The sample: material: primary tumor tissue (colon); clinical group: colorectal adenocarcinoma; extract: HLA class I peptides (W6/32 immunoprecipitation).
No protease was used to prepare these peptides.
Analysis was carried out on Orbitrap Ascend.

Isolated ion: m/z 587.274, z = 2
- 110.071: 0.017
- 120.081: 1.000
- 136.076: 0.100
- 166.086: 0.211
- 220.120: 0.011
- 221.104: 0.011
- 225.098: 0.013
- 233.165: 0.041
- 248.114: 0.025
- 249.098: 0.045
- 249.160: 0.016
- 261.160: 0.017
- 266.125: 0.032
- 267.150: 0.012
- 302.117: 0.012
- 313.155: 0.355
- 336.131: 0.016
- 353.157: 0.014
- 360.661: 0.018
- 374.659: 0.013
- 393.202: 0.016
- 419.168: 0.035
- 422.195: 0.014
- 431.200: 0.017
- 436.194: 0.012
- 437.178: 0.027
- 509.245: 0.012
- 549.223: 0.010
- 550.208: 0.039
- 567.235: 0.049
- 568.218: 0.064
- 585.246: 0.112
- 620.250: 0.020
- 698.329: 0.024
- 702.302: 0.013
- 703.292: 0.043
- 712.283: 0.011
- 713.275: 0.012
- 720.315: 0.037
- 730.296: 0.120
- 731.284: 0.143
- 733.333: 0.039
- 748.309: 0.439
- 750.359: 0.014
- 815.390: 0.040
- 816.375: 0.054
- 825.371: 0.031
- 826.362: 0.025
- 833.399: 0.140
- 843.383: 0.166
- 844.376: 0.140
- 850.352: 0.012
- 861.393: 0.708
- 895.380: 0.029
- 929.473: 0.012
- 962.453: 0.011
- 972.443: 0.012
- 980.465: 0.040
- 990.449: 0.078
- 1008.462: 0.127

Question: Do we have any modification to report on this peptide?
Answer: None.

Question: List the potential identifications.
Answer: QHSTMYLFF
ID confidence: 99%
Close rivals: nothing close

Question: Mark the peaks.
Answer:
110.071	Imm-H
120.081	Imm-F
136.076	Imm-Y
166.086	y1
225.098	internal-HS
233.165	internal-LF-28
248.114	b2-18
249.098	b2-17
261.160	internal-LF
266.125	b2
313.155	y2
336.131	b3-17
353.157	b3
374.659	b6^2
422.195	b7-18^2
431.200	b7^2
436.194	b4-18
437.178	b4-17
509.245	internal-TMYL
567.235	b5-18
568.218	b5-17
585.246	b5
720.315	a6
730.296	b6-18
731.284	b6-17
748.309	b6
833.399	a7
843.383	b7-18
861.393	b7
980.465	a8
990.449	b8-18
1008.462	b8

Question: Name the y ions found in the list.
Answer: y1 and y2.

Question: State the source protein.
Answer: Transmembrane protein 45B (TMEM45B, Q96B21), residues 88 to 96.

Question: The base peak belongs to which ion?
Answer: The ion Imm-F gives the peak at m/z 120.081; it corresponds to the immonium ion of phenylalanine.

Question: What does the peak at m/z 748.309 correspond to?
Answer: The ion observed at m/z 748.309 is b6. It represents the first 6 residues (QHSTMY), charge 1+.